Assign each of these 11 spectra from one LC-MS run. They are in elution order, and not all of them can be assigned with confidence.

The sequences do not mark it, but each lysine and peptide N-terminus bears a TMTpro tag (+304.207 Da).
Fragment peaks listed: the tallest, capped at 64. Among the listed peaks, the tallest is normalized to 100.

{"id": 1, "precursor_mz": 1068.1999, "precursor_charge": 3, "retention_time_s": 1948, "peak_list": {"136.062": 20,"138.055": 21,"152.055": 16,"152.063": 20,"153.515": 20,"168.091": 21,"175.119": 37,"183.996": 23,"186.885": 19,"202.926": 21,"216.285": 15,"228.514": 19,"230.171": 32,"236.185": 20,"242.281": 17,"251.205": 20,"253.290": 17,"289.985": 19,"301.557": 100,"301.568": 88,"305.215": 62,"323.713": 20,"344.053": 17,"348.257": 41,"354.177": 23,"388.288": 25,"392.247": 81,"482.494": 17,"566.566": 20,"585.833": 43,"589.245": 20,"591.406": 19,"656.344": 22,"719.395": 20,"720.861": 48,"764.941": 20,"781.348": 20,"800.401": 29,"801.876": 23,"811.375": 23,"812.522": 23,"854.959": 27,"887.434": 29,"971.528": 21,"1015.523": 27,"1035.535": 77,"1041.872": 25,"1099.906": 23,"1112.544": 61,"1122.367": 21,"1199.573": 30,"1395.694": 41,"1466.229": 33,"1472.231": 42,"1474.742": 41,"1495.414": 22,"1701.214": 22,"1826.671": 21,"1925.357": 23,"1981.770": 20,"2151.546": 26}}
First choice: SPSQQRLS(ph)PQGQQPVSPQSGSPQQQR with an M+1 precursor (highly likely)
Bonds covered: 8 of 25 | Source protein: Synapsin-3 (Syn3, Q8JZP2) | Location: 454-479 | Order not shown by the fragments: P2-Q13, P14-V15, P17-Q18, G20-S21, P22-Q25
Annotated peaks:
- 175.12: y1
- 656.34: y5
- 800.40: y7
- 887.43: y8
- 1112.54: y10
- 1199.57: y11
- 1395.69: y13
- 392.25: b1
- 971.53: b6-NH3
- 585.83: b8-H3PO4^2+
- 854.96: b13-H3PO4^2+
- 354.18: internal-QQP
- 305.22: intact tag

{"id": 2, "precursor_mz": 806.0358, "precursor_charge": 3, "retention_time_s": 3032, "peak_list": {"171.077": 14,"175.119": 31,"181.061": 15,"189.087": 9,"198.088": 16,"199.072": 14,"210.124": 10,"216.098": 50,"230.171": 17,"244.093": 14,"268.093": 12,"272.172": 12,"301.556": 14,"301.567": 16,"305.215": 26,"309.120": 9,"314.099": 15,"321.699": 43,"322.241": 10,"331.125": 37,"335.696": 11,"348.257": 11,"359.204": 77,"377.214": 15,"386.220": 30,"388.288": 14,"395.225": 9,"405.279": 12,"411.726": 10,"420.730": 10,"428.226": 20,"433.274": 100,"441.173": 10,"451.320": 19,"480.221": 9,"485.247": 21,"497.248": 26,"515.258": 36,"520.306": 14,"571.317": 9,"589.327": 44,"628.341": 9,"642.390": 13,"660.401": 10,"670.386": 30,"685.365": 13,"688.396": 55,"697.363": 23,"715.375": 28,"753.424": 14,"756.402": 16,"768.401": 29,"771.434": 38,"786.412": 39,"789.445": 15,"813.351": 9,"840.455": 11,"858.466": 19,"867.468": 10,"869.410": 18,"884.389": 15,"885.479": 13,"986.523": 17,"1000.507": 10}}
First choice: QSS(ph)VTSQSQDVASLSS(ph)PSR with an M+1 precursor (highly likely)
Bonds covered: 6 of 18 | Source protein: Calcium-transporting ATPase (Atp2b2, S4R1C4) | Location: 1115-1133 | Order not shown by the fragments: S3-V11, S13-S16, P17-S18
Annotated peaks:
- 175.12: y1
- 359.20: y3
- 813.35: y7
- 884.39: y8
- 433.27: b1
- 520.31: b2
- 428.23: y4-H3PO4
- 515.26: y5-H3PO4
- 628.34: y6-H3PO4
- 715.38: y7-H3PO4
- 786.41: y8-H3PO4
- 885.48: y9-H3PO4
- 1000.51: y10-H3PO4
- 589.33: b3-H3PO4
- 688.40: b4-H3PO4
- 789.45: b5-H3PO4
- 869.41: b5-H2O
- 405.28: a1
- 171.08: internal-TS-H2O
- 189.09: internal-TS
- 198.09: internal-SQ-H2O
- 216.10: internal-SQ
- 244.09: internal-QD
- 331.13: internal-SQD
- 305.22: intact tag

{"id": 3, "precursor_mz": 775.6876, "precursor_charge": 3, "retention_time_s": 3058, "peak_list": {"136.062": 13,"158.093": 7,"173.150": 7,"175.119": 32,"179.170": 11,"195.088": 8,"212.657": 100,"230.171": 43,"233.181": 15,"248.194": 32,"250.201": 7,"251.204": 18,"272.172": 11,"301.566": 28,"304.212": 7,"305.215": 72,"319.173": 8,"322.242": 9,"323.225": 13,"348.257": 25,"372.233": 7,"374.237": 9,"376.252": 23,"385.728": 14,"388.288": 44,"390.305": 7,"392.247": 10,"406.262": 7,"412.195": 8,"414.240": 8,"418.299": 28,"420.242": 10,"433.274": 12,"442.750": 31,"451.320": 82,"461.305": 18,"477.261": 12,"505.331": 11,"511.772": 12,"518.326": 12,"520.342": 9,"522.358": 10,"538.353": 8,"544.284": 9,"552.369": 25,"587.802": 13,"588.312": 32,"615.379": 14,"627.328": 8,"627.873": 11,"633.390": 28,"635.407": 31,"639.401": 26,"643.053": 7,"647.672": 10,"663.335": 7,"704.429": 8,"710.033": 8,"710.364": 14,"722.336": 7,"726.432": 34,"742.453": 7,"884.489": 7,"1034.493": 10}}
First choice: ISQHGGS(ph)ST(ph)S(ph)LSSTK (less likely); or ISQHGGS(ph)S(ph)TS(ph)LSSTK (less likely); or ISQHGGS(ph)S(ph)T(ph)SLSSTK (less likely)
Source protein: Serine/threonine-protein kinase DCLK1 (Dclk1, Q9JLM8) | Location: 346-360
Annotated peaks for the first candidate:
- 451.32: y1
- 552.37: y2
- 639.40: y3
- 726.43: y4
- 418.30: b1
- 505.33: b2
- 633.39: b3
- 385.73: b4^2+
- 414.24: b5^2+
- 884.49: b6
- 442.75: b6^2+
- 615.38: b3-H2O
- 477.26: b7-H3PO4^2+
- 390.31: a1
- 305.22: intact tag

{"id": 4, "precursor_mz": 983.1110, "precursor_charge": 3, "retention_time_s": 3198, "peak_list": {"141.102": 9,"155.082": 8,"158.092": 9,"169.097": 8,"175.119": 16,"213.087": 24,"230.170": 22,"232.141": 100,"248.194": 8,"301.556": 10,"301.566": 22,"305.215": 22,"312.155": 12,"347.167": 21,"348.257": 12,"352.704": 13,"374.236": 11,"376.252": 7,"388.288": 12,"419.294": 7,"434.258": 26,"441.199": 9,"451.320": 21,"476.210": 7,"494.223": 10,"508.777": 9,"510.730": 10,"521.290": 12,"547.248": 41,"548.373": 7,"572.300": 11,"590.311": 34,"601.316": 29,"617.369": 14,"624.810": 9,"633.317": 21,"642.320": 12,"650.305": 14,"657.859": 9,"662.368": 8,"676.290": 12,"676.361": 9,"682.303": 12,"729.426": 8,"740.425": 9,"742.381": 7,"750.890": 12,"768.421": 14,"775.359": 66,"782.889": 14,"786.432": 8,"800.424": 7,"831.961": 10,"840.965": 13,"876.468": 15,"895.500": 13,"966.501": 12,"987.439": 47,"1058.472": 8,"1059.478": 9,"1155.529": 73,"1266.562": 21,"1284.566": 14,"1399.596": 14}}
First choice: RSSS(ph)AM(ox)ASANLADEPAPDVEAEDGR with an M+1 precursor (about even); or RSS(ph)SAM(ox)ASANLADEPAPDVEAEDGR with an M+1 precursor (less likely); or RS(ph)SSAM(ox)ASANLADEPAPDVEAEDGR with an M+1 precursor (less likely)
Source protein: Caskin-1 (Caskin1, Q6P9K8) | Location: 954-978
Annotated peaks for the first candidate:
- 175.12: y1
- 232.14: y2
- 347.17: y3
- 476.21: y4
- 547.25: y5
- 676.29: y6
- 775.36: y7
- 987.44: y9
- 494.22: y9^2+
- 1058.47: y10
- 1155.53: y11
- 1284.57: y12
- 1399.60: y13
- 510.73: b6^2+
- 682.30: b10^2+
- 158.09: y1-NH3
- 1266.56: y12-H2O
- 617.37: b3-H2O
- 352.70: b4-H3PO4^2+
- 633.32: b10-H3PO4^2+
- 782.89: b13-H3PO4^2+
- 141.10: internal-PA-CO
- 169.10: internal-PA
- 213.09: internal-PD
- 312.16: internal-PDV
- 441.20: internal-PDVE
- 305.22: intact tag
- 1059.48: y10 iso1

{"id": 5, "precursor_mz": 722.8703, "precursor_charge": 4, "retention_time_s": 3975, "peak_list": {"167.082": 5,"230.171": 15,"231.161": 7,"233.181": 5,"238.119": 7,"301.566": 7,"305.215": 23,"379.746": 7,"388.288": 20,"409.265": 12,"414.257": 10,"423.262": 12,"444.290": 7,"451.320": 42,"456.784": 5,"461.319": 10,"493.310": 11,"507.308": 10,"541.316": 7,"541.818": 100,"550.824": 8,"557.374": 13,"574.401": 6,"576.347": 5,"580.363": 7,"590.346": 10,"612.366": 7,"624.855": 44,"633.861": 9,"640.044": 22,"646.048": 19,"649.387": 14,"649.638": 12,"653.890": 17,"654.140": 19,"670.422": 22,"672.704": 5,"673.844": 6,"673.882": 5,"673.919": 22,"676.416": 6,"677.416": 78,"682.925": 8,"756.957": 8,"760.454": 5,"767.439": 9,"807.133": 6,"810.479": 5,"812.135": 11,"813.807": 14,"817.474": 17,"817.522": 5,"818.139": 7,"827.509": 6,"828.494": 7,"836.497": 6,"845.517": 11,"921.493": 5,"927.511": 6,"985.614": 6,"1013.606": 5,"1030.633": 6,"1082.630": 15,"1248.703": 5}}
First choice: RLPSSPAS(ph)PS(ph)PKGT(ph)PEK (almost certain)
Precursor mass error: +1.8 ppm | Bonds covered: 9 of 16 | Source protein: Band 4.1-like protein 1 (Epb41l1, Q9Z2H5) | Location: 537-553 | Order not shown by the fragments: P3-S4, S8-T14
Annotated peaks:
- 451.32: y1
- 580.36: y2
- 677.42: y3
- 649.64: y11^3+
- 461.32: b1
- 231.16: b1^2+
- 574.40: b2
- 379.75: b4^2+
- 845.52: b5
- 423.26: b5^2+
- 1013.61: b7
- 507.31: b7^2+
- 760.45: y4-H3PO4
- 817.47: y5-H3PO4
- 673.92: y7-H3PO4^2+
- 557.37: b2-NH3
- 827.51: b5-H2O
- 828.49: b5-NH3
- 414.26: b5-H2O^2+
- 1082.63: b8-H3PO4
- 541.82: b8-H3PO4^2+
- 590.35: b9-H3PO4^2+
- 673.84: b10-H3PO4^2+
- 817.52: a5
- 985.61: a7
- 305.22: intact tag

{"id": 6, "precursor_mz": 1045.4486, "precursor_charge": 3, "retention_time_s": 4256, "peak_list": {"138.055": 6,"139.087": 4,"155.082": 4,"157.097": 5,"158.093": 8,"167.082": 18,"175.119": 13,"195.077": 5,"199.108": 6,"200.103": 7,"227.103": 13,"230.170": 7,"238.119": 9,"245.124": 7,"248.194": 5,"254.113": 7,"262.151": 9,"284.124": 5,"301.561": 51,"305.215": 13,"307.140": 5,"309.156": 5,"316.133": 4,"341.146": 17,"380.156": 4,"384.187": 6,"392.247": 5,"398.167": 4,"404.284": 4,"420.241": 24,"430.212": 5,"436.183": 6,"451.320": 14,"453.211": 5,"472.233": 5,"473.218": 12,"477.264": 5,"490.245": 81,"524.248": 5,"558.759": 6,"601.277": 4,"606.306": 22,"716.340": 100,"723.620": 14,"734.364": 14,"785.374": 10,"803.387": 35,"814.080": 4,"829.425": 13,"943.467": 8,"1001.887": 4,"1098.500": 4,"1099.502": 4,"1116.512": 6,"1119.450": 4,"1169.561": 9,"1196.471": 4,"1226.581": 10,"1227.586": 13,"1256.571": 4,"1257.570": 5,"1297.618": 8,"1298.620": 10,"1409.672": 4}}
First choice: DGEQS(ph)PSEAS(ph)PSAQAGPENIPEPMSR with an M+2 precursor (more likely than not); or DGEQS(ph)PSEASPS(ph)AQAGPENIPEPMSR with an M+2 precursor (less likely)
Source protein: Trafficking protein particle complex subunit 12 (Trappc12, Q8K2L8) | Location: 6-31
Annotated peaks for the first candidate:
- 175.12: y1
- 262.15: y2
- 490.25: y4
- 716.34: y6
- 829.43: y7
- 943.47: y8
- 472.23: y8^2+
- 1169.56: y10
- 1226.58: y11
- 1297.62: y12
- 420.24: b1
- 477.26: b2
- 606.31: b3
- 734.36: b4
- 158.09: y1-NH3
- 245.12: y2-NH3
- 473.22: y4-NH3
- 601.28: y5-H2O
- 803.39: b5-H3PO4
- 1116.51: b8-H3PO4
- 1196.47: b8-H2O
- 392.25: a1
- 155.08: internal-GP
- 199.11: internal-PE-CO
- 200.10: internal-AQ
- 227.10: internal-PE
- 284.12: internal-GPE
- 316.13: internal-PMS
- 341.15: internal-PEN
- 384.19: internal-PSAQ
- 398.17: internal-GPEN
- 305.22: intact tag
- 1227.59: y11 iso1
- 1298.62: y12 iso1

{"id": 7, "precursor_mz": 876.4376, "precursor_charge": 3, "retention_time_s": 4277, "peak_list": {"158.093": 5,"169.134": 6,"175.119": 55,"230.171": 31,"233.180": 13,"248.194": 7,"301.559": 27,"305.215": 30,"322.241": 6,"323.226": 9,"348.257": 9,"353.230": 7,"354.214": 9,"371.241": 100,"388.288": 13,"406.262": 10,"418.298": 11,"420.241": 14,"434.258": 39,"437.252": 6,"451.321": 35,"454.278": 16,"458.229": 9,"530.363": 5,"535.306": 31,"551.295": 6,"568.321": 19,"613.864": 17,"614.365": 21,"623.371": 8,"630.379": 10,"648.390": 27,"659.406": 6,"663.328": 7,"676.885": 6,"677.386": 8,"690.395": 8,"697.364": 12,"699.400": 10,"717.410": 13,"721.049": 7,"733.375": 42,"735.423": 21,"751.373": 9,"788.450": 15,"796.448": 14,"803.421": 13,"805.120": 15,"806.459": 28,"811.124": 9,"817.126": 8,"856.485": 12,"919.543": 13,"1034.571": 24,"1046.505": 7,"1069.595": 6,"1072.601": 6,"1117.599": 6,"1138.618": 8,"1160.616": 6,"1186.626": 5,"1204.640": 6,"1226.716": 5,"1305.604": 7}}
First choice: ETISAIDT(ph)SPKENT(ph)PVR with an M+1 precursor (more likely than not); or ETISAIDTS(ph)PKENT(ph)PVR with an M+1 precursor (less likely)
Source protein: Protein shisa-6 (Shisa6, Q3UH99) | Location: 239-255
Annotated peaks for the first candidate:
- 175.12: y1
- 371.24: y3
- 1046.51: y15^2+
- 434.26: b1
- 535.31: b2
- 648.39: b3
- 735.42: b4
- 806.46: b5
- 919.54: b6
- 1034.57: b7
- 158.09: y1-NH3
- 353.23: y3-H2O
- 354.21: y3-NH3
- 454.28: y4-H3PO4
- 568.32: y5-H3PO4
- 697.36: y6-H3PO4
- 1226.72: y8-H3PO4
- 613.86: y8-H3PO4^2+
- 630.38: b3-H2O
- 717.41: b4-H2O
- 788.45: b5-H2O
- 1117.60: b8-H3PO4
- 1204.64: b9-H3PO4
- 406.26: a1
- 530.36: internal-PK
- 659.41: internal-PKE
- 305.22: intact tag
- 614.37: y8-H3PO4^2+ iso1

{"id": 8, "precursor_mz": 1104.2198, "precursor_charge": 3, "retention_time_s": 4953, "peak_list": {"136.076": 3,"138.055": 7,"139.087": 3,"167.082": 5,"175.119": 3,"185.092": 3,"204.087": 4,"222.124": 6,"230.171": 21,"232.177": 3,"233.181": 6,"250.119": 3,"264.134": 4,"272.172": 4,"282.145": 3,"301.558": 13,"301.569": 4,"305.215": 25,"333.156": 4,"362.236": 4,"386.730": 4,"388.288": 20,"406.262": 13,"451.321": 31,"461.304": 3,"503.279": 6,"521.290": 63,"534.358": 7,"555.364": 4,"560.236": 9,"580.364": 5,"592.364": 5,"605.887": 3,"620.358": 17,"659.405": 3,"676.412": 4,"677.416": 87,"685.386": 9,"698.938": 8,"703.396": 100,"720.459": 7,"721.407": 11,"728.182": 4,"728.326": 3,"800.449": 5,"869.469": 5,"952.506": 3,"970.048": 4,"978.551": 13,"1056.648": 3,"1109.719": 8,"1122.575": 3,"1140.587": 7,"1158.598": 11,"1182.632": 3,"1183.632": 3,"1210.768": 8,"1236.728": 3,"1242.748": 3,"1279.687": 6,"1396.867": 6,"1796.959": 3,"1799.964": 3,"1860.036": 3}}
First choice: TDVTPS(ph)TTS(ph)PPSYDSVTKPEK with an M+1 precursor (less likely); or TDVTPST(ph)TS(ph)PPSYDSVTKPEK with an M+1 precursor (less likely); or TDVTPSTT(ph)S(ph)PPSYDSVTKPEK with an M+1 precursor (less likely); or TDVT(ph)PSTTS(ph)PPSYDSVTKPEK with an M+1 precursor (less likely)
Annotated peaks for the first candidate:
- 451.32: y1
- 580.36: y2
- 677.42: y3
- 1109.72: y4
- 555.36: y4^2+
- 1210.77: y5
- 605.89: y5^2+
- 1396.87: y7
- 698.94: y7^2+
- 978.55: y12^2+
- 406.26: b1
- 521.29: b2
- 620.36: b3
- 721.41: b4
- 659.41: y3-H2O
- 503.28: b2-H2O
- 703.40: b4-H2O
- 800.45: b5-H2O
- 592.36: a3
- 167.08: internal-PS-H2O
- 185.09: internal-PS
- 264.13: internal-PPS-H2O
- 282.15: internal-PPS
- 534.36: internal-TK
- 560.24: internal-PPSYD
- 720.46: internal-SVTK
- 136.08: imm. Y
- 305.22: intact tag

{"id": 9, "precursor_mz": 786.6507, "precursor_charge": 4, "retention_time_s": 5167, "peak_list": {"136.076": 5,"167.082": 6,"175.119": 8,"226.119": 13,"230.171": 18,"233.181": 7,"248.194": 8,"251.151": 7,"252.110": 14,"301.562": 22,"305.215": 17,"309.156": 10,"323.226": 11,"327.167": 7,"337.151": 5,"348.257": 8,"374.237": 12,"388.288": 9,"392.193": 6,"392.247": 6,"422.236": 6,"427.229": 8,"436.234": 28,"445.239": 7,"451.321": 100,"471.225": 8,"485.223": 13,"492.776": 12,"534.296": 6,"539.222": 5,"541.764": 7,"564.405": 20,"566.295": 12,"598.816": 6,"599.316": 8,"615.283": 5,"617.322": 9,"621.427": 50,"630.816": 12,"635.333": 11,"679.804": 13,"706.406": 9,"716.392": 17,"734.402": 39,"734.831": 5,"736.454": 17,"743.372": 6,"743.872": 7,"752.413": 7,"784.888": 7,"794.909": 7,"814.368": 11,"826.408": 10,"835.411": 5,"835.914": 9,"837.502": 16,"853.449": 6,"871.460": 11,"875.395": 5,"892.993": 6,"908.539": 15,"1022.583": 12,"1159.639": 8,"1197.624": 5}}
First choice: SSS(ph)SVHLM(ox)EPQTTVVHNATDGIK with an M+1 precursor (about even); or SS(ph)SSVHLM(ox)EPQTTVVHNATDGIK with an M+1 precursor (less likely); or S(ph)SSSVHLM(ox)EPQTTVVHNATDGIK with an M+1 precursor (less likely); or SSSS(ph)VHLM(ox)EPQTTVVHNATDGIK with an M+1 precursor (less likely)
Source protein: Calcium/calmodulin-dependent protein kinase II gamma (Camk2g, A0A286YCB8) | Location: 161-183
Annotated peaks for the first candidate:
- 451.32: y1
- 564.41: y2
- 621.43: y3
- 736.45: y4
- 837.50: y5
- 908.54: y6
- 1022.58: y7
- 1159.64: y8
- 892.99: y14^2+
- 392.25: b1
- 485.22: b6^2+
- 541.76: b7^2+
- 615.28: b8^2+
- 679.80: b9^2+
- 635.33: b4-H3PO4
- 734.40: b5-H3PO4
- 814.37: b5-H2O
- 871.46: b6-H3PO4
- 436.23: b6-H3PO4^2+
- 492.78: b7-H3PO4^2+
- 566.30: b8-H3PO4^2+
- 630.82: b9-H3PO4^2+
- 743.37: b11-H3PO4^2+
- 226.12: internal-PQ
- 251.15: internal-HL
- 252.11: internal-HN
- 309.16: internal-PQT-H2O
- 327.17: internal-PQT
- 305.22: intact tag
- 743.87: b11-H3PO4^2+ iso1

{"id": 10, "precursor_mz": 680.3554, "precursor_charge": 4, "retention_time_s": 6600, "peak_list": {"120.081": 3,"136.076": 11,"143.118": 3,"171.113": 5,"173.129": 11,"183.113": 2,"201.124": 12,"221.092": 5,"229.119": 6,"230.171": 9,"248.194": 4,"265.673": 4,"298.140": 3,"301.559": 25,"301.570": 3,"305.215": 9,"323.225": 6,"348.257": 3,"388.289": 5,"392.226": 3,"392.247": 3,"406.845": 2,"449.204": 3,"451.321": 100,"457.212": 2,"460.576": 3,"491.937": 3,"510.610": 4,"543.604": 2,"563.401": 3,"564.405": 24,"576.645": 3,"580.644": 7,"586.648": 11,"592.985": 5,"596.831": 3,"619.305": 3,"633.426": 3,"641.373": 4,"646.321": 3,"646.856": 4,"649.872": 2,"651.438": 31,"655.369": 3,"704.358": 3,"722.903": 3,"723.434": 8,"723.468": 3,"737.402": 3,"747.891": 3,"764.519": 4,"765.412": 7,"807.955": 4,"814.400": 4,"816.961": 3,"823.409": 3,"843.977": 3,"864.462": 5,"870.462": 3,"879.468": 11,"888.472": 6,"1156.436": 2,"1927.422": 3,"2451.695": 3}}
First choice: SRPSS(ph)RPS(ph)SVYGLDLSIK with an M+1 precursor (less likely); or SRPSS(ph)RPSS(ph)VYGLDLSIK with an M+1 precursor (less likely); or SRPSSRPS(ph)S(ph)VYGLDLSIK with an M+1 precursor (less likely); or SRPS(ph)S(ph)RPSSVYGLDLSIK with an M+1 precursor (less likely)
Annotated peaks for the first candidate:
- 451.32: y1
- 564.41: y2
- 651.44: y3
- 764.52: y4
- 392.25: b1
- 633.43: y3-H2O
- 265.67: b2-H2O^2+
- 704.36: b10-H3PO4^2+
- 814.40: b12-H3PO4^2+
- 143.12: internal-GL-CO
- 171.11: internal-GL
- 173.13: internal-LS-CO
- 183.11: internal-LS-H2O
- 201.12: internal-LS
- 221.09: internal-YG
- 229.12: internal-LD
- 449.20: internal-YGLD
- 136.08: imm. Y
- 305.22: intact tag

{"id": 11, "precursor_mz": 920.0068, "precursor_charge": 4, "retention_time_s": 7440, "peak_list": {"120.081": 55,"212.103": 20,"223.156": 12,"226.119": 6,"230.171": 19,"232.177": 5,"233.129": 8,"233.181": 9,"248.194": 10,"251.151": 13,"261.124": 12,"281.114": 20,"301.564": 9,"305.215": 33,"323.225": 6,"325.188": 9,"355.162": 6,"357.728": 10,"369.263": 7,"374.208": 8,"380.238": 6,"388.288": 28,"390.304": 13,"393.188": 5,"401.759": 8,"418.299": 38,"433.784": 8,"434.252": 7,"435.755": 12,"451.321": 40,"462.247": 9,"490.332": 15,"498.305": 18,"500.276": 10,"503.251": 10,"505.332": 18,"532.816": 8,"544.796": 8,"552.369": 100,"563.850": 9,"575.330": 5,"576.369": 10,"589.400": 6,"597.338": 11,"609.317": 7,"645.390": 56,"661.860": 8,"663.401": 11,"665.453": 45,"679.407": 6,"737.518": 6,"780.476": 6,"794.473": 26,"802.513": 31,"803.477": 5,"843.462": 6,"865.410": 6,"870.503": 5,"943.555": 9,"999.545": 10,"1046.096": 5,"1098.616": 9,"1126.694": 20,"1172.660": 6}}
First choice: LSAS(ph)PQEVGKPYLESFQPNLHITK with an M+1 precursor (almost certain)
Bonds covered: 9 of 23 | Source protein: Reticulon-4 (Rtn4, Q99P72) | Location: 765-788 | Order not shown by the fragments: S4-K10, P11-Q17, P18-L20
Annotated peaks:
- 451.32: y1
- 552.37: y2
- 665.45: y3
- 802.51: y4
- 401.76: y4^2+
- 1126.69: y7
- 563.85: y7^2+
- 418.30: b1
- 505.33: b2
- 576.37: b3
- 843.46: b10^2+
- 645.39: b4-H3PO4
- 870.50: b6-H3PO4
- 999.55: b7-H3PO4
- 1098.62: b8-H3PO4
- 794.47: b10-H3PO4^2+
- 390.30: a1
- 212.10: internal-PN
- 223.16: internal-LH-CO
- 226.12: internal-PQ
- 233.13: internal-PY-CO
- 251.15: internal-LH
- 261.12: internal-PY
- 325.19: internal-PNL
- 355.16: internal-PQE
- 374.21: internal-PYL
- 462.25: internal-PNLH
- 490.33: internal-GK
- 503.25: internal-PYLE
- 575.33: internal-PNLHI
- 589.40: internal-VGK
- 943.56: internal-PQEVGK
- 120.08: imm. F
- 305.22: intact tag

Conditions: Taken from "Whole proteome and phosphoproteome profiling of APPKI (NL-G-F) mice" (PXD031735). Sample from Mus musculus. Sample conditions: material: brain. Digested with trypsin. The fragmentation method was HCD, and the measurements were made on Q Exactive HF.